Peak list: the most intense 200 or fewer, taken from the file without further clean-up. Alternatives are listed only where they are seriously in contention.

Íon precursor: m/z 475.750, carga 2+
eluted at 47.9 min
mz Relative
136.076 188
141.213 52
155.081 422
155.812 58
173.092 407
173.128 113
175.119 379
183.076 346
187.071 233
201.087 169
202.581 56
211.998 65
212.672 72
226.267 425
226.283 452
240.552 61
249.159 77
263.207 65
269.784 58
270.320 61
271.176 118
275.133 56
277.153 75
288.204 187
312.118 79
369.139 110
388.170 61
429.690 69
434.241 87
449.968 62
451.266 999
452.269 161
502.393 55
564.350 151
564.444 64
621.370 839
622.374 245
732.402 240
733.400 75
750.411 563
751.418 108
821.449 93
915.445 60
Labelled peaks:
imm(Y)	136.08
a2	173.09
y1	175.12
b2-H2O	183.08
internal-EG	187.07
b2	201.09
internal-IY-CO	249.16
y2-NH3	271.18
internal-IY	277.15
y2	288.20
b3-H2O	312.12
b4-H2O	369.14
y3-NH3	434.24
y3	451.27
y3 isotope	452.27
y4	564.35
y5	621.37
y5 isotope	622.37
y6-H2O	732.40
y6-H2O isotope	733.40
y6	750.41
y6 isotope	751.42
y7	821.45
Candidates:
  EAEGIYIR: 99%
Mods: none
Molecular formula: C42H67N11O14
Cleavages seen: 7 of 7
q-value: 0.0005
Species: Chlamydomonas reinhardtii
Residues whose order the peaks leave open: none

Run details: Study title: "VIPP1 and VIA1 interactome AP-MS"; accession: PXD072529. Species listed for the study: Synechocystis sp. PCC 6803 and Chlamydomonas reinhardtii. Conditions of this sample: extract: co-immunoprecipitation eluate, in-gel trypsin digest. Protein digestion was performed with trypsin. Fragmentation | HCD.